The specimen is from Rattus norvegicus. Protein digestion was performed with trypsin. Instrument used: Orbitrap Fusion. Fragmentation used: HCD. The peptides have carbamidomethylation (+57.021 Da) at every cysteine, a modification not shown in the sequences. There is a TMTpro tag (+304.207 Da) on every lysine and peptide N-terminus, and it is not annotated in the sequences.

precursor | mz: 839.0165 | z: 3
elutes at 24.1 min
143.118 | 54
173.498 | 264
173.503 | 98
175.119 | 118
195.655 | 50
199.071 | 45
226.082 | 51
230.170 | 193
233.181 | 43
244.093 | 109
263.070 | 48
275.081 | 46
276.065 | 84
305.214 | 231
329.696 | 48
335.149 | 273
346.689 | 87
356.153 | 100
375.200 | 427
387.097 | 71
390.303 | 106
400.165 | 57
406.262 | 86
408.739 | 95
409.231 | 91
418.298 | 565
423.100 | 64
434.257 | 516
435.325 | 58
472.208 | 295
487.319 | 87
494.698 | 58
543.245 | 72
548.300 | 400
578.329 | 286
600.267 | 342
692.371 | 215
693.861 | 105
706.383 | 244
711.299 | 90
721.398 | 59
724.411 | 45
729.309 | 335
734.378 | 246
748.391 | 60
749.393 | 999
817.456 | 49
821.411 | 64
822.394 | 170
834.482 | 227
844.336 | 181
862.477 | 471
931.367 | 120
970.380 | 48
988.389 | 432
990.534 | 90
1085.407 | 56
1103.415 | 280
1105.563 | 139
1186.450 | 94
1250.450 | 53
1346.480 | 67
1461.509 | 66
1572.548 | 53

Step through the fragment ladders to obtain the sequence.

The precursor ion (m/z 839.0165, charge 3+) has a neutral mass of 2514.028 Da.

Series: y; read from: C-terminus; start: water plus a proton (19.018):
y1 175.119: +156.101 = R
y2 335.149: +160.030 = C(+57.02)
y3 472.208: +137.059 = H
y4 543.245: +71.037 = A
y5 600.267: +57.022 = G
y6 729.309: +129.042 = E
y7 844.336: +115.027 = D
y8 931.367: +87.031 = S
y9 988.389: +57.022 = G
y10 1103.415: +115.026 = D
y11 1250.450: +147.035 = M(+15.99)
From the last y ion up to MH+: 1264.58 = an open gap

We read the b series from the N-terminus, starting from a proton (1.007):
b1 418.298: +417.291 = L/I with the terminal +304.21
b2 578.329: +160.031 = C(+57.02)
b3 692.371: +114.042 = N
b4 749.393: +57.022 = G
b5 862.477: +113.084 = L/I
b6 990.534: +128.057 = Q
b7 1105.563: +115.029 = D

Given the precursor mass, the b ion at 1105.563 and the y ion at 1250.450 break bonds that are 160.03 apart: C(+57.02)

Sequence matched: LCNGIQDCM[+15.9949]DGSDEGAHCR (theoretical mass 2514.032 Da). These steps cannot tell L from I.

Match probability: 99%
Assignments: 175.119: y1, 244.093: QD internal, 263.070: M[+15.9949]D internal, 275.081: CN internal, 276.065: DC internal, 305.214: whole tag, 335.149: y2, 356.153: y6-H2O^2, 390.303: a1, 418.298: b1, 423.100: DCM[+15.9949] internal, 472.208: y3, 494.698: y9^2, 543.245: y4, 578.329: b2, 600.267: y5, 692.371: b3, 711.299: y6-H2O, 721.398: a4, 729.309: y6, 749.393: b4, 834.482: a5, 844.336: y7, 862.477: b5, 931.367: y8, 970.380: y9-H2O, 988.389: y9, 990.534: b6, 1085.407: y10-H2O, 1103.415: y10, 1105.563: b7, 1186.450: y11-CH4SO, 1250.450: y11, 1346.480: y12-CH4SO, 1461.509: y13-CH4SO